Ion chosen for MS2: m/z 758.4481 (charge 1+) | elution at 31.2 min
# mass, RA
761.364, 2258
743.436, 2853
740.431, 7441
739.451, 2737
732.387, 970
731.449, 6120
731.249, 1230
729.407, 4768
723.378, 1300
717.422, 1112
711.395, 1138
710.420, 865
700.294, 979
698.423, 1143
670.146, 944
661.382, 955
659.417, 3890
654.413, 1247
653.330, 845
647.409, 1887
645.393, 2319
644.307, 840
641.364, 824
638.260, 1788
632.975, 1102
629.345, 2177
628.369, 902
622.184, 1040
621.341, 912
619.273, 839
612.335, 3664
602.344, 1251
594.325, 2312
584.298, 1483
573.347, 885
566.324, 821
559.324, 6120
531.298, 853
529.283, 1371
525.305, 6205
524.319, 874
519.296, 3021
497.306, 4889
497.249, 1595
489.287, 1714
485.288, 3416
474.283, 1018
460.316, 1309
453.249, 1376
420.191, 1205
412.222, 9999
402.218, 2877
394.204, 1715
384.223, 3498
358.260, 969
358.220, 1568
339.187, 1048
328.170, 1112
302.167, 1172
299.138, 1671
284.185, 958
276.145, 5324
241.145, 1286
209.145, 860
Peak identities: [(460.316, "y4"), (661.382, "y7"), (299.138, "b4"), (412.222, "b5"), (525.305, "b6"), (612.335, "b7"), (394.204, "b5-H2O"), (594.325, "b7-H2O"), (384.223, "a5"), (497.306, "a6"), (740.431, "prec-H2O")]
Best candidate: PSGGLISK (0.95)
Modifications: none
Molecular formula: C33H59N9O11
Calculated mass: 757.4334 Da
Error: +9.8 ppm
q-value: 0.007
Neutral mass: 757.441 Da
Residues the ladder does not order: S2-G4

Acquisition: Organism: Homo sapiens. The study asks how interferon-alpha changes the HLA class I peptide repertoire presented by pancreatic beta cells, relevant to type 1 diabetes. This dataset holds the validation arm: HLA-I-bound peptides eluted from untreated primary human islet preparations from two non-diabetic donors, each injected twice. Islets lysed by bead beating in IGEPAL buffer; HLA-I complexes immunoprecipitated with W6/32 beads, peptides acid-eluted, 5 kDa filtered, C18 cleaned; nanoElute Aurora C18 60 min gradient on timsTOF SCP, DDA-PASEF. Enzyme field: none; sample not digested. Tandem mass spectra were obtained on timsTOF SCP.